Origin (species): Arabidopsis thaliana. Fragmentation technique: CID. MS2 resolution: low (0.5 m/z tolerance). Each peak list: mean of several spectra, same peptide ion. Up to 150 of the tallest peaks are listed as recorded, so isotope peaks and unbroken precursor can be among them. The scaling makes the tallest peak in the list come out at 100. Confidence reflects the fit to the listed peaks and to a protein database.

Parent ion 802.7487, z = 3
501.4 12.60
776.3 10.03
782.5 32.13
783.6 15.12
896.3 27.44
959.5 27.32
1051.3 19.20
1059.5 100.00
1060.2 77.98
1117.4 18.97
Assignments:
y(4)+: 501.4
b(7)+: 959.5
b(9)+: 1117.4
b(15)++: 896.3
b(18)++: 1059.5
Peptide: (+304.21)-AN(+0.98)PNADASAQQAFVTNVINR
Estimated confidence: 0.25
Other contenders: (+304.21)-ANPN(+0.98)ADASAQQAFVTNVINR (0.20); (+304.21)-ANPNADASAQQAFVTN(+0.98)VINR (0.05)
The doubt is over which residue is modified.